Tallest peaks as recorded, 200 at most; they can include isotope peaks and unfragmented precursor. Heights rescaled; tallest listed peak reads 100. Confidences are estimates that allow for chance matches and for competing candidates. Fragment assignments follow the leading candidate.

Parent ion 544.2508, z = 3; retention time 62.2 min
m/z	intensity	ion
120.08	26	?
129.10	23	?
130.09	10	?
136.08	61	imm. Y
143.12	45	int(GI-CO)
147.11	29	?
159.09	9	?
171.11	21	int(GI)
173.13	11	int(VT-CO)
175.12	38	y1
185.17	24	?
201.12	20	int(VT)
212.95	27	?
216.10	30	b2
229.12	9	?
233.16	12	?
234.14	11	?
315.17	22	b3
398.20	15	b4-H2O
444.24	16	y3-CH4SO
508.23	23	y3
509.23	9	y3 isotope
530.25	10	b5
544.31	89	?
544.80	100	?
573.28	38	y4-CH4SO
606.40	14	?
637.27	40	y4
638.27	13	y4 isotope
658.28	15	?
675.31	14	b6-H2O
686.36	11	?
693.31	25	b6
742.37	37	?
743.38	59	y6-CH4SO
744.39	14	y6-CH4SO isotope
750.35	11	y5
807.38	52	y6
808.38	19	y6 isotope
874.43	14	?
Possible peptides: {"SQVTNYMGIEWM[Oxidation]R": "high, 99%"}
Modified residues: oxidation on M12 | Elemental formula: C70H107N19O22S2 | Calculated mass: 1629.7279 Da | Precursor mass error: +1.6 ppm | Matched intensity: 57% | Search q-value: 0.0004 | Precursor neutral mass: 1629.731 Da | Residues the ladder does not order: S1-Q2, T4-N5, W11-M12

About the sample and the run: Source species: Bos taurus. Recorded for this sample: strain: German Holstein; material: kidney cortex and medulla; medium: total mixed ration, 15% crude protein. Digested with trypsin. Acquisition instrument: Q Exactive HF.